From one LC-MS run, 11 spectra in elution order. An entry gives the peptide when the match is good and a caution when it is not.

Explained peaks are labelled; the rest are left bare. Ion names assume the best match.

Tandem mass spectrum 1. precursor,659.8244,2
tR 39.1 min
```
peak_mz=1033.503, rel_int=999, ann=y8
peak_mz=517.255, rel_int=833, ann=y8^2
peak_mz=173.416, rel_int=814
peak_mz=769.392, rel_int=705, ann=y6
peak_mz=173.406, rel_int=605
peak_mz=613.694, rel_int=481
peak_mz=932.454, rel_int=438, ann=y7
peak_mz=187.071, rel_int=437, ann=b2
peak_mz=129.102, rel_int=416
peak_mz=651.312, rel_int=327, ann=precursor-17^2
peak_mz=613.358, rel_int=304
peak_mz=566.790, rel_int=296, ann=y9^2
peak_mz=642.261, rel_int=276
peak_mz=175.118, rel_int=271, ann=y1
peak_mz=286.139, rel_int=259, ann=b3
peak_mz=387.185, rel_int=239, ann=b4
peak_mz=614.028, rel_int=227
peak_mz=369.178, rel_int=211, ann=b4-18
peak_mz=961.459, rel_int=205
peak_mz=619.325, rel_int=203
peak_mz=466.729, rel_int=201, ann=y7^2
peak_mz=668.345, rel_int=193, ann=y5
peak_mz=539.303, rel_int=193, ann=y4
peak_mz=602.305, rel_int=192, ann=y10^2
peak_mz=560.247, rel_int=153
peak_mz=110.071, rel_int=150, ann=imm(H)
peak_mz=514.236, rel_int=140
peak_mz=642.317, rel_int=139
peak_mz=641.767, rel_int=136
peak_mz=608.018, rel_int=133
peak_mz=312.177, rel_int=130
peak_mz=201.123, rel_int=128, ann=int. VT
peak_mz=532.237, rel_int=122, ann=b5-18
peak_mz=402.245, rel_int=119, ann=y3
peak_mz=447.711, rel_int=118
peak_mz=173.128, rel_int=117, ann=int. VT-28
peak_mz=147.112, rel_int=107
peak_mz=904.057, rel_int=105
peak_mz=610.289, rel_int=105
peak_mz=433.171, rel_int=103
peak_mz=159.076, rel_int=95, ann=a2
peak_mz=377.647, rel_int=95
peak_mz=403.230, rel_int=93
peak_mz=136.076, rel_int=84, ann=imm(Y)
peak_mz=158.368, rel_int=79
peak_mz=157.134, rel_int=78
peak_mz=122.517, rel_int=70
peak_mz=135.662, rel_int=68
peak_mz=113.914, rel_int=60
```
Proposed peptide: DAVTYTEHAK[Formyl]R
P(correct): 90%
Not ruled out: nothing close

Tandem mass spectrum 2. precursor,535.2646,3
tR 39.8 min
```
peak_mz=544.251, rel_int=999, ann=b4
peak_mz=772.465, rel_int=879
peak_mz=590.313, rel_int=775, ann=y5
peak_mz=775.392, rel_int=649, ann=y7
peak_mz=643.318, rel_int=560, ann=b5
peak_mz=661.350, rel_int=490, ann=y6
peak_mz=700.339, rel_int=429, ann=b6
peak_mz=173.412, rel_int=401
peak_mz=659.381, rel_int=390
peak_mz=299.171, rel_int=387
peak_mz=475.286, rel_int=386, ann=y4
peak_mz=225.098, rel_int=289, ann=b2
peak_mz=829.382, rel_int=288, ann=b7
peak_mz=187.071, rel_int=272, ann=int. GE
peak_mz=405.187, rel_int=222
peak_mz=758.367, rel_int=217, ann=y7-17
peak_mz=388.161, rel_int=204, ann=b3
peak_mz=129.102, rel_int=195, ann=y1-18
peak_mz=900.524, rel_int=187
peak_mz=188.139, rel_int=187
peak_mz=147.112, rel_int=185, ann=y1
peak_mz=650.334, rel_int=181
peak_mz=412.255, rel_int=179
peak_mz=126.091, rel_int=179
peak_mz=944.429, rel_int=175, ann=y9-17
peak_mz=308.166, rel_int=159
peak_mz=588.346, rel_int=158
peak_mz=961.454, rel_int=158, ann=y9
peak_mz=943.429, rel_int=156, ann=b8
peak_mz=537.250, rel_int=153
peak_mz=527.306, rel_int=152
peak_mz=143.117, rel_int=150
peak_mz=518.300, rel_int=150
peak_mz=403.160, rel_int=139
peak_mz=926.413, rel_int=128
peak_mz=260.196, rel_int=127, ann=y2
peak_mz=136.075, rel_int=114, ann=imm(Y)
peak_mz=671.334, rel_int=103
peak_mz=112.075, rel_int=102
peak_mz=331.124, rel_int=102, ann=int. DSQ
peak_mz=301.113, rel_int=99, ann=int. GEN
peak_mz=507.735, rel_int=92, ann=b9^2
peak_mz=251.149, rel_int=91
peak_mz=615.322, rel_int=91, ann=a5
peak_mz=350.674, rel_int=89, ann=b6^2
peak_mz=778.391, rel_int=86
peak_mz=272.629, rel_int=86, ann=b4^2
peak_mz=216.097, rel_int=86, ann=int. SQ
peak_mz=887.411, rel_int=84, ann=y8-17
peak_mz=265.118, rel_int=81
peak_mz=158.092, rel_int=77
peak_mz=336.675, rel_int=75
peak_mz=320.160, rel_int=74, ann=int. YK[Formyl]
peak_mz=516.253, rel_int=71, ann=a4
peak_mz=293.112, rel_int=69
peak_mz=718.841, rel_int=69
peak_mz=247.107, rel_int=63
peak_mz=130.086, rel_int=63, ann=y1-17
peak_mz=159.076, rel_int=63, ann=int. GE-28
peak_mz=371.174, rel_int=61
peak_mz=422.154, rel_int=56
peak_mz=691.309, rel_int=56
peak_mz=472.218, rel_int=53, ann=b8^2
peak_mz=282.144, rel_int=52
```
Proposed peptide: SHYK[Formyl]VGENADSQIK
P(correct): 90%
Not ruled out: nothing close

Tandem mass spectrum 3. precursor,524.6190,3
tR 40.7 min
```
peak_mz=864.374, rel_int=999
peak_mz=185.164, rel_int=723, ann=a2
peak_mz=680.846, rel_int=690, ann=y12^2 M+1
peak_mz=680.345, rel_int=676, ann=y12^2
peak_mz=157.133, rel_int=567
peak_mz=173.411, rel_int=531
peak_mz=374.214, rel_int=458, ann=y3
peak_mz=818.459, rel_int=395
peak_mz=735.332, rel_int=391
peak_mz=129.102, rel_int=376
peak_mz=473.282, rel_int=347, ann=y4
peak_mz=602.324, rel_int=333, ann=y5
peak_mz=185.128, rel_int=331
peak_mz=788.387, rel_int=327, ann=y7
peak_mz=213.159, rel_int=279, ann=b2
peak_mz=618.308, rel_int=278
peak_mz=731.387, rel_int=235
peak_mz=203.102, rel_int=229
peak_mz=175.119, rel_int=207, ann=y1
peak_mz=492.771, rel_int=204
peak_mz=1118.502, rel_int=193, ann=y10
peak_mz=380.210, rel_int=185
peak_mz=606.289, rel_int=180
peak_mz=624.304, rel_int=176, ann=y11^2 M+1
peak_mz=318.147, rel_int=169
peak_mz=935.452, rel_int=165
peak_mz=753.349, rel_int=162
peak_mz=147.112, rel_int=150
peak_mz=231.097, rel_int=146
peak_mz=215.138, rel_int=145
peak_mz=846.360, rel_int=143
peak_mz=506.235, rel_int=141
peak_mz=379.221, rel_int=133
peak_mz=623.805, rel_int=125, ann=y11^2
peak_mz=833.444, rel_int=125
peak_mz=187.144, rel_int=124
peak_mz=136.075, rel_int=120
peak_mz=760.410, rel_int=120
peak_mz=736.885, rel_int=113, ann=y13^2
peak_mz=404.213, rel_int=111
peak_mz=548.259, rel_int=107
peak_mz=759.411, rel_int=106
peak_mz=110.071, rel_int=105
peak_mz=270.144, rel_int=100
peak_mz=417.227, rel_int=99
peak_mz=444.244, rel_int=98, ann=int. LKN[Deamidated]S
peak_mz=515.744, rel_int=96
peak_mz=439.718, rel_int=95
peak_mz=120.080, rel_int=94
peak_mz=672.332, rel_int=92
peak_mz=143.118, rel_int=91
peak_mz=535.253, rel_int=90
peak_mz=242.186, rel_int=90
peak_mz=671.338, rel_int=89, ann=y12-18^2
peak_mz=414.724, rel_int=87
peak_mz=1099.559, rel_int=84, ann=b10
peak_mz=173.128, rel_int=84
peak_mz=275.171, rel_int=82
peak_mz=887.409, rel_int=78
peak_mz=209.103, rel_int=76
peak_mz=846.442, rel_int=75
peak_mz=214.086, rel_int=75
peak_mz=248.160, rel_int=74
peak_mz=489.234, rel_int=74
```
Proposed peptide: VILKN[Deamidated]SQGEEVAQR
P(correct): 80%
Not ruled out: VILKNSQ[Deamidated]GEEVAQR, probability 15%
Localization is not certain.

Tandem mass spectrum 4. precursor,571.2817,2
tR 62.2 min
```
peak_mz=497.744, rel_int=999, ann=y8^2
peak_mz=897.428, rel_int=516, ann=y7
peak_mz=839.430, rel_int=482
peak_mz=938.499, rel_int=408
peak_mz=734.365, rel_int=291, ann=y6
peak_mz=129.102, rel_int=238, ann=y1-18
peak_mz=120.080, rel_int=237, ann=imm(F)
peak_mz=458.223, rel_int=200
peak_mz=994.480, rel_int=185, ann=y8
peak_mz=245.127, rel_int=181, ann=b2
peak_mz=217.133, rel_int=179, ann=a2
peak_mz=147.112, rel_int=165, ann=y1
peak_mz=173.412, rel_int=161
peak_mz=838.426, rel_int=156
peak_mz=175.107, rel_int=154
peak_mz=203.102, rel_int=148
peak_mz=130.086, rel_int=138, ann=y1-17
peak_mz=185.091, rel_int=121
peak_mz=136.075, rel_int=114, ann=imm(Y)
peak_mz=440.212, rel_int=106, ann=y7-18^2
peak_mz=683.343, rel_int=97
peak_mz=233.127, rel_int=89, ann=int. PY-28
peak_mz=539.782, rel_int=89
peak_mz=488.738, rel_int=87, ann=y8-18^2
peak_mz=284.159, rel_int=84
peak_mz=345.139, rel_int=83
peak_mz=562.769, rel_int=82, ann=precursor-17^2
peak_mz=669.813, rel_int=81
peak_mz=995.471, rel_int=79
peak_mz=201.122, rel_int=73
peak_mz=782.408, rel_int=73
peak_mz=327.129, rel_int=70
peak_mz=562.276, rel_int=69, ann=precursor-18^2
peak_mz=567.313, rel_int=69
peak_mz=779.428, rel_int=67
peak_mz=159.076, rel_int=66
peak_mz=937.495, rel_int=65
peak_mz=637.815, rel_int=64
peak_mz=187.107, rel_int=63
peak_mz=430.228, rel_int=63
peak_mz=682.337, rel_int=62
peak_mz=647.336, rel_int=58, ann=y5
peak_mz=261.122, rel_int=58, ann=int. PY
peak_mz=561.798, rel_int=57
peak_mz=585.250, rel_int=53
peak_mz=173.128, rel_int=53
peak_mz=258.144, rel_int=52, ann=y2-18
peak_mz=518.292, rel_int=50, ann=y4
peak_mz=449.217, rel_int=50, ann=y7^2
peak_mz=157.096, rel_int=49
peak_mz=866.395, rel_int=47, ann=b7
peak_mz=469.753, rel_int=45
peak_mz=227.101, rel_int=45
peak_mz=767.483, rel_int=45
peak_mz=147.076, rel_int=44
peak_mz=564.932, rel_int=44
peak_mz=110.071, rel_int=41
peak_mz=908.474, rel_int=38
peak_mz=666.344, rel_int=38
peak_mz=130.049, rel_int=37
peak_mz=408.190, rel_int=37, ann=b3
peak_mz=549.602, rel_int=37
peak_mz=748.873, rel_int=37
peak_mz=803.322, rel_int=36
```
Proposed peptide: FPYSENKEK
P(correct): 99%
Not ruled out: nothing close

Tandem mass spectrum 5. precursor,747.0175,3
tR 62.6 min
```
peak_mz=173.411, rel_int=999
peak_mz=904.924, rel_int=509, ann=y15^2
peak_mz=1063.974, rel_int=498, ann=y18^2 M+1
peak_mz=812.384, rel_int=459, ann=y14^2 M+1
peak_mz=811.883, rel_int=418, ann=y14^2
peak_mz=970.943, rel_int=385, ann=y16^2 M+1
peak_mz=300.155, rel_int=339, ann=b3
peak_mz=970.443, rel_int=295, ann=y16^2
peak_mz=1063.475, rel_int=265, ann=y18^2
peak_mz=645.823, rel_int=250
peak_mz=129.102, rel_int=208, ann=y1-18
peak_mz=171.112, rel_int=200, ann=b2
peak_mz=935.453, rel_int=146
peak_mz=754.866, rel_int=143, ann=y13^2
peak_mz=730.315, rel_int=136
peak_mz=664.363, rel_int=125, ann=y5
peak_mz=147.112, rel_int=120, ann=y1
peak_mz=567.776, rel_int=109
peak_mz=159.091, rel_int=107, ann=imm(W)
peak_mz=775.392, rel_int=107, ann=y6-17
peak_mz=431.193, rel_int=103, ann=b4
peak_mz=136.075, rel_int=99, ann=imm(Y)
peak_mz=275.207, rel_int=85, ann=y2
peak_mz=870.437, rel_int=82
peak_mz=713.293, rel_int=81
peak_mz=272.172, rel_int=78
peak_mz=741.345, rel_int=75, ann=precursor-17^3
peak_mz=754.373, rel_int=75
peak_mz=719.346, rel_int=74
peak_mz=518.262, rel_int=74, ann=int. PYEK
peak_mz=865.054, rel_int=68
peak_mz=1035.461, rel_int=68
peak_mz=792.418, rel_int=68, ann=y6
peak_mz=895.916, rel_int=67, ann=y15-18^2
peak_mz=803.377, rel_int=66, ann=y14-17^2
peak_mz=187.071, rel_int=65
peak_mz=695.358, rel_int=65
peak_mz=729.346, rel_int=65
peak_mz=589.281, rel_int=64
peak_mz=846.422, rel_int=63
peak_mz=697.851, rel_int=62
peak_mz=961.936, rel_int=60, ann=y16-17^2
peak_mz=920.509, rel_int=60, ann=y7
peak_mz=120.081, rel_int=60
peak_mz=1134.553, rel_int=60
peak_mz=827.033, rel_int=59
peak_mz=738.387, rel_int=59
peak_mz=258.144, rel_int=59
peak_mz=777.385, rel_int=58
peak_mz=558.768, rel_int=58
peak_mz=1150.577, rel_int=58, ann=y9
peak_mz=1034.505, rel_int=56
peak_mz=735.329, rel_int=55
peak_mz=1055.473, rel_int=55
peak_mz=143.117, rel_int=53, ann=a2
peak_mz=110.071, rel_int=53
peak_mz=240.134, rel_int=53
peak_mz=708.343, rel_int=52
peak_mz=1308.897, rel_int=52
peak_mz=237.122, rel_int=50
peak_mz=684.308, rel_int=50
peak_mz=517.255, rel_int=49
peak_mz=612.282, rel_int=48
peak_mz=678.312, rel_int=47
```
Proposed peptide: LGEMWNN[Deamidated]TAADDKQPYEKK
P(correct): 50%
Not ruled out: LGEMWN[Deamidated]NTAADDKQPYEKK, probability 40%
Localization is not certain.

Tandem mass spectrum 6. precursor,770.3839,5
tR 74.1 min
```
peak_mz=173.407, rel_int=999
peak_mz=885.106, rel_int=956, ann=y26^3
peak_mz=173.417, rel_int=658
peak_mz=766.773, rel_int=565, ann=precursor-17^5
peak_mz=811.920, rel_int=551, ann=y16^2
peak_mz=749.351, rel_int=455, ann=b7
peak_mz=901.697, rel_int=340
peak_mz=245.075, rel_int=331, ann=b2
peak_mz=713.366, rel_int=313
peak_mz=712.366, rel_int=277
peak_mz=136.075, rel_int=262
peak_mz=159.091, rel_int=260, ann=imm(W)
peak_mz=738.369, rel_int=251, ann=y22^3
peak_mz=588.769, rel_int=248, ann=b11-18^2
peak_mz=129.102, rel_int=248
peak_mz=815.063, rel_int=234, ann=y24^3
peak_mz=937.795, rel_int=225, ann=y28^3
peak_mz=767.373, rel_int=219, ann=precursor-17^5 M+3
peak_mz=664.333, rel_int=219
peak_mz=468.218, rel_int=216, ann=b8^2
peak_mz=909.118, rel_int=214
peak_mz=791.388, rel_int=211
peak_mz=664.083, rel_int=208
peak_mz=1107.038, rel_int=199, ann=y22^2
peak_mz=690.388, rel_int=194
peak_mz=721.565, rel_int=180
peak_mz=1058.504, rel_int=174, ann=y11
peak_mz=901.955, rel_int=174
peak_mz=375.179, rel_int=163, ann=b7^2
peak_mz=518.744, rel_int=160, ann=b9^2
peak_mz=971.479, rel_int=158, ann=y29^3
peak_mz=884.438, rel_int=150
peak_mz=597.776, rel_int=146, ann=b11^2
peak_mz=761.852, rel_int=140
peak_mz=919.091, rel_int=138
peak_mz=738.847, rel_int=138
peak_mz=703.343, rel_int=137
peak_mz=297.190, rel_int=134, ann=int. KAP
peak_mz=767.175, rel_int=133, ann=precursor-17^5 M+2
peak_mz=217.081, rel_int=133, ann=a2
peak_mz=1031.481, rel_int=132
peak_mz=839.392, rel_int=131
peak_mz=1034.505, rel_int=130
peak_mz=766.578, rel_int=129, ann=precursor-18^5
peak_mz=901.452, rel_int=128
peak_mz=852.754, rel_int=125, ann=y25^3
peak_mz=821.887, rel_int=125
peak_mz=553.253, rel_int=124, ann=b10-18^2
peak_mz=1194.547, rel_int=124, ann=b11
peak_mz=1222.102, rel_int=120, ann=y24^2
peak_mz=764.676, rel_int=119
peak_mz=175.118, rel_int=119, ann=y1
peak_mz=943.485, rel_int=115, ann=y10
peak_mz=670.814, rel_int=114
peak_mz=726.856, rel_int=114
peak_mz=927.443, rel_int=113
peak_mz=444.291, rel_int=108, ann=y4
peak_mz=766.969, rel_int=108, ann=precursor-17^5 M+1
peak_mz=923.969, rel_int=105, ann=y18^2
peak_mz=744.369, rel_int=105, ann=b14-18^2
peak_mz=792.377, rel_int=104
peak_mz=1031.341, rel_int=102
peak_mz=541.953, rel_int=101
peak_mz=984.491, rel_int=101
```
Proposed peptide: DEAKAPHWTSAPLTEASAHSHPPEIKDQGGAGEGLVR with an M+1 precursor
P(correct): 90%
Not ruled out: nothing close

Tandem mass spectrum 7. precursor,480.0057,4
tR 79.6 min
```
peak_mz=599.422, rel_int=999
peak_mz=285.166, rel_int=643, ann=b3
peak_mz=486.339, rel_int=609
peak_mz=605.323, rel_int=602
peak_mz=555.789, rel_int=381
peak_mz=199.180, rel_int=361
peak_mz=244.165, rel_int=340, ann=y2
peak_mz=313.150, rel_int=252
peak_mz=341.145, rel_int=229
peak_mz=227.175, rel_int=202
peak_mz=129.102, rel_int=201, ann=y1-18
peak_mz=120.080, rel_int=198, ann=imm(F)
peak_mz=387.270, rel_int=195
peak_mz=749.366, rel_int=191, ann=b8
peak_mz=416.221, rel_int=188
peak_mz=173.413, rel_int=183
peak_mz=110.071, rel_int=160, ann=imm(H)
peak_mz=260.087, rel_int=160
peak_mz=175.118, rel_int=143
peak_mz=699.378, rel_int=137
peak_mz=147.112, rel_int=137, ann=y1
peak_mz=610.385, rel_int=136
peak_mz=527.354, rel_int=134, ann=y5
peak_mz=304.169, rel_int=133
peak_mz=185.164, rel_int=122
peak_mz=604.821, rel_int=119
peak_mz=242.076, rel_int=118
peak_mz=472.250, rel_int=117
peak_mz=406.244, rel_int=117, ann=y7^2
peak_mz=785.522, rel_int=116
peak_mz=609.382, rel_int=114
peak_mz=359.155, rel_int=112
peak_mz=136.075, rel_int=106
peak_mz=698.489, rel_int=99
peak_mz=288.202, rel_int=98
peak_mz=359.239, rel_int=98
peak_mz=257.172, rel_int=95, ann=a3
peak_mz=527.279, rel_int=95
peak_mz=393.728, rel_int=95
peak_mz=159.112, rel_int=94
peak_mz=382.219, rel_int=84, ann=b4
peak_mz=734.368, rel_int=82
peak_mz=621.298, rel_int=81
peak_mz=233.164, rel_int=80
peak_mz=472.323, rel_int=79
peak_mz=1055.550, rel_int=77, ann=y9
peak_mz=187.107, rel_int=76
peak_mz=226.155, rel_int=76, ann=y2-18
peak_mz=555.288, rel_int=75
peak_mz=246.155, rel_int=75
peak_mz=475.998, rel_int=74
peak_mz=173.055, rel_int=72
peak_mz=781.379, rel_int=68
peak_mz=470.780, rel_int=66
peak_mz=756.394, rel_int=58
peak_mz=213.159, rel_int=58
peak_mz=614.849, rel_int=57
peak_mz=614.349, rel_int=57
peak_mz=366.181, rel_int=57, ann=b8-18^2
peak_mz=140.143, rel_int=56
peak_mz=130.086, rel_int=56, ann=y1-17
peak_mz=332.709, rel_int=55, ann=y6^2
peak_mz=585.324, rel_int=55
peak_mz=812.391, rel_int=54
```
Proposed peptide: RGAPPS[Dehydrated]SNIEDFHGLLPK
P(correct): 45%
Not ruled out: RGAPPSS[Dehydrated]NIEDFHGLLPK, probability 45%; something unlisted, probability 10%
Localization is not certain.

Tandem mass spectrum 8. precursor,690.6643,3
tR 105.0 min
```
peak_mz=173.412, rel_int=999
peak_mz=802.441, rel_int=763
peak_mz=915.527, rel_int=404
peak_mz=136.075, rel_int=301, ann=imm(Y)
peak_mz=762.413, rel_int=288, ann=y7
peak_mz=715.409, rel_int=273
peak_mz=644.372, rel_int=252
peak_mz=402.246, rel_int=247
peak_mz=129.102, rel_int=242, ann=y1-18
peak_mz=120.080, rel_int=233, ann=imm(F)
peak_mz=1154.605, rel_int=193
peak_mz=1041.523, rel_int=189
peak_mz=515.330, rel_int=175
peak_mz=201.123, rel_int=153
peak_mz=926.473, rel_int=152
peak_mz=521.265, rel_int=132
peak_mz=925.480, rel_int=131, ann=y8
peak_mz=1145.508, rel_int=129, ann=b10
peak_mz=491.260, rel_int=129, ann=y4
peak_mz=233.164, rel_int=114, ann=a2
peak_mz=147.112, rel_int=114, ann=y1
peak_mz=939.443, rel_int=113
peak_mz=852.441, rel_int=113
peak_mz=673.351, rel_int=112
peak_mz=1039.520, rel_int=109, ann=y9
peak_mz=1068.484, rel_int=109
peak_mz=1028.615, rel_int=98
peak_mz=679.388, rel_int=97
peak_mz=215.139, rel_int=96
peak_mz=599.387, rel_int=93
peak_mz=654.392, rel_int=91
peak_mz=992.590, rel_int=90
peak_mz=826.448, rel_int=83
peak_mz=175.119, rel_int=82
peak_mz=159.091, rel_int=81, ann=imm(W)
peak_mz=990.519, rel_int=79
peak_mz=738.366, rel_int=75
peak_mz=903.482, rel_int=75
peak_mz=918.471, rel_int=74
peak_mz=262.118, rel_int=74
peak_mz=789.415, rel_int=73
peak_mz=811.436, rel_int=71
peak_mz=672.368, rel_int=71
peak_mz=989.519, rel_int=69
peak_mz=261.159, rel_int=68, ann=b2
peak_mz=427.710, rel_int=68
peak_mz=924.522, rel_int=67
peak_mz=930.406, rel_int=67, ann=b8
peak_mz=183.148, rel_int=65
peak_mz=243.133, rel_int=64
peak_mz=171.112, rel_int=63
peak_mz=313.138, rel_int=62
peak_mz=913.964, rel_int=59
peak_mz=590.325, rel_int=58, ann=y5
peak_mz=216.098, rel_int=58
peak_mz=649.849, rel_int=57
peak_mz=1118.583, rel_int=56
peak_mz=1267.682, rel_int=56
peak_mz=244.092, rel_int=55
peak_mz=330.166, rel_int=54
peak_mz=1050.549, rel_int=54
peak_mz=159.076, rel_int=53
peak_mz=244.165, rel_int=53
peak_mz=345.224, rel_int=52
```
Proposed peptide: LFTAHN[Deamidated]NMTNYATVWASK
P(correct): 45%
Not ruled out: LFTAHNN[Deamidated]MTNYATVWASK, probability 40%; something unlisted, probability 15%
Localization is not certain.

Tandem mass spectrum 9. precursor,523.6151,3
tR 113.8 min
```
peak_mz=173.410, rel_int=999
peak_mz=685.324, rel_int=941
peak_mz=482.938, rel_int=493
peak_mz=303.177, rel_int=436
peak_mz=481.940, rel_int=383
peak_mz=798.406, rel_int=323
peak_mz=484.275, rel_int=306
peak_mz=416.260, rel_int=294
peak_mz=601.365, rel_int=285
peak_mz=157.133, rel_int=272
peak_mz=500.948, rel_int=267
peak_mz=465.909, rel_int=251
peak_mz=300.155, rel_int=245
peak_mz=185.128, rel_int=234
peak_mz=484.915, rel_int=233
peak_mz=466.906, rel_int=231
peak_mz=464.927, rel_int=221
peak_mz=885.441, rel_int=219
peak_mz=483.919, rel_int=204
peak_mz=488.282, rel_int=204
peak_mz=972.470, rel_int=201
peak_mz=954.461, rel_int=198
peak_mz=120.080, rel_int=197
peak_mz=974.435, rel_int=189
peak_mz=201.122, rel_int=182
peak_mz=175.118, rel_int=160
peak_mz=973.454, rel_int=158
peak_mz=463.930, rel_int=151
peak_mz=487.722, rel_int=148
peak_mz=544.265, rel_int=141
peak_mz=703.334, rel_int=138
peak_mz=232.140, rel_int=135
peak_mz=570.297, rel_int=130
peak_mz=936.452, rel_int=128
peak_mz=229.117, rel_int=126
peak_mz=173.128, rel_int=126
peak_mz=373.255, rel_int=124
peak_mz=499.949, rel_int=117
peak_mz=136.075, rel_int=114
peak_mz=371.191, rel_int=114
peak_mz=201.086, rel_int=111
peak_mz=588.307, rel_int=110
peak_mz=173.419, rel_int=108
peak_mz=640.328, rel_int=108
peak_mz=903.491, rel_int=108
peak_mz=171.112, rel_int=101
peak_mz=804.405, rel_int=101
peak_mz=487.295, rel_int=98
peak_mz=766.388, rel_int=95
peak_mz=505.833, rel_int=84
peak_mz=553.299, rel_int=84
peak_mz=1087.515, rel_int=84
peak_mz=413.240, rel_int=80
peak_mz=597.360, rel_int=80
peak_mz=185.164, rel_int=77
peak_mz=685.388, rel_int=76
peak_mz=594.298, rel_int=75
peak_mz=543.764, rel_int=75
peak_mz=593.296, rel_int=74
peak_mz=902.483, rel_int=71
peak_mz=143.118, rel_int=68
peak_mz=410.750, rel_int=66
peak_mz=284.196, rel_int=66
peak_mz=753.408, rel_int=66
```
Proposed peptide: unidentified

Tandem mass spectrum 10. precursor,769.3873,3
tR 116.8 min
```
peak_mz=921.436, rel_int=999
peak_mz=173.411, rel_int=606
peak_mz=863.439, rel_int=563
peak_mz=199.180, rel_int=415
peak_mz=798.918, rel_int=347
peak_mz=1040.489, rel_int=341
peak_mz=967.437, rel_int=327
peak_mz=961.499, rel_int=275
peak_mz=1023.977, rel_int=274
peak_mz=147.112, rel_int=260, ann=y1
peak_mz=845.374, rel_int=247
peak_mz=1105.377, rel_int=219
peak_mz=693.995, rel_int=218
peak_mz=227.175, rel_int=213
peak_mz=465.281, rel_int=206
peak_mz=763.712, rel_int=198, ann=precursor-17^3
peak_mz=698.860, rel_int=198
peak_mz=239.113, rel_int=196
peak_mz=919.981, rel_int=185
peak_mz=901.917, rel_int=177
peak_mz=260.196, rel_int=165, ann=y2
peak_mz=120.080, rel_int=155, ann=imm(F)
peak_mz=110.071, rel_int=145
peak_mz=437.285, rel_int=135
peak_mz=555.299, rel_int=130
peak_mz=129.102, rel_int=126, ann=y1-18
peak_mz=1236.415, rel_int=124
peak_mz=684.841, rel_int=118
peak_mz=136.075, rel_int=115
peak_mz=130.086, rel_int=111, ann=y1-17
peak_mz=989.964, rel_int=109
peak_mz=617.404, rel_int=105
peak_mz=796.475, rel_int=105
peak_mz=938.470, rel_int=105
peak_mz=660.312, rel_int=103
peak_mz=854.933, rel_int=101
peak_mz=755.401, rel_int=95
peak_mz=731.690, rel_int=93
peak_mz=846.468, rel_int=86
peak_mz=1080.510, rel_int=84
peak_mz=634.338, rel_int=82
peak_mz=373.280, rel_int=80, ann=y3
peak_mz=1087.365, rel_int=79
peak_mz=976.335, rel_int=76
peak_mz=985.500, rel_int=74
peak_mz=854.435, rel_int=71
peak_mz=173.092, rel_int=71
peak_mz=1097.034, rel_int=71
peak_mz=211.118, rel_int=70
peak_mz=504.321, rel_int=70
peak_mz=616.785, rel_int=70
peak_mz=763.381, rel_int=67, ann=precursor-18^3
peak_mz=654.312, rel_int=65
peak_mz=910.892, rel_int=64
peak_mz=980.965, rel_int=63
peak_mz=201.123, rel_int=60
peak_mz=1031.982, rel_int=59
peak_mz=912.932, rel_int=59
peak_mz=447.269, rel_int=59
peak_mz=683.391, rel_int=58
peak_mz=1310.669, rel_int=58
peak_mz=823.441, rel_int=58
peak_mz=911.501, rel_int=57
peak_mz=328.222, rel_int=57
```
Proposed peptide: EDLELDPEENSTLFMGILIK
P(correct): 10%
Not ruled out: GPGERREGVN[Deamidated]ASVSSDVQSVFK, probability 10%; GPGERREGVNASVSSDVQ[Deamidated]SVFK, probability 5%; something unlisted, probability 75%

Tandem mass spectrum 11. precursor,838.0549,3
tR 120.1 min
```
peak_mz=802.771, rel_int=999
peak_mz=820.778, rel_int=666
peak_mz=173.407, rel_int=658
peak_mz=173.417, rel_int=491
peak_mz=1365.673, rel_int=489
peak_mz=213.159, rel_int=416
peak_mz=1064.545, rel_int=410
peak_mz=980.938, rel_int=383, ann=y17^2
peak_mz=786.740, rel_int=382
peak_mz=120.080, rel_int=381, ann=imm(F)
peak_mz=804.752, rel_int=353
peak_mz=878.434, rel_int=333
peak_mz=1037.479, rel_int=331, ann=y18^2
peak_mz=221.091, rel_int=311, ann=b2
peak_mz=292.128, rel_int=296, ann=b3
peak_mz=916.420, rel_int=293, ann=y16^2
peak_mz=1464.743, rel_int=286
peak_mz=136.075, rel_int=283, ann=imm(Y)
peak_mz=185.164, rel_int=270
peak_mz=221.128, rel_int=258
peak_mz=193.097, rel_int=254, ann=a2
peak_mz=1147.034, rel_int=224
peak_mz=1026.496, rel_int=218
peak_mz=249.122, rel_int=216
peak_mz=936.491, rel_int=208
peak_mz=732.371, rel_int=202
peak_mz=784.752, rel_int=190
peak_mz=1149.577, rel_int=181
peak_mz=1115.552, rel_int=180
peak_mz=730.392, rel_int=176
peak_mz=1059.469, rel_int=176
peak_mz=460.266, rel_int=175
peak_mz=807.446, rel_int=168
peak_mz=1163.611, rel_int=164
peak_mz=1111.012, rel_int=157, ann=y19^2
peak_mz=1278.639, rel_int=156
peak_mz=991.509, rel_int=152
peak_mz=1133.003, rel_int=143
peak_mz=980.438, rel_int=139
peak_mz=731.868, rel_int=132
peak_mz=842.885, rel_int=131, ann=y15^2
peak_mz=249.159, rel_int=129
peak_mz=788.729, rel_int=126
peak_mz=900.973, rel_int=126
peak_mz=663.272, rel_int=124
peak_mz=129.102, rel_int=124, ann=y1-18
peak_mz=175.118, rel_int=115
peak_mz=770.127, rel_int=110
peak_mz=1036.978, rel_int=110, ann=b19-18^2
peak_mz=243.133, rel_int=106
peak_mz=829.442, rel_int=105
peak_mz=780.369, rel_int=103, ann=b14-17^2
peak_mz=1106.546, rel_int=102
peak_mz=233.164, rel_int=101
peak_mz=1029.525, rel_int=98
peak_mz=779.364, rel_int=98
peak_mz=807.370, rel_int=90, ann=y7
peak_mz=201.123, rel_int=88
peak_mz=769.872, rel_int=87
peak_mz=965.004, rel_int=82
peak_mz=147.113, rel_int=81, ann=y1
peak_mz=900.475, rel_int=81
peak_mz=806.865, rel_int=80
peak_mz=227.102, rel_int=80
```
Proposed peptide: GYAFIEFASFEDAKEALNSC[Carbamidomethyl]N[Deamidated]K
P(correct): 55%
Not ruled out: GYAFIEFASFEDAKEALN[Deamidated]SC[Carbamidomethyl]NK, probability 30%; something unlisted, probability 15%
Localization is not certain.

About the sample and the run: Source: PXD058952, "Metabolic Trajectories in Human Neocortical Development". Origin (species): Homo sapiens. The proteins had been digested by trypsin. These are HCD spectra acquired on Orbitrap Fusion.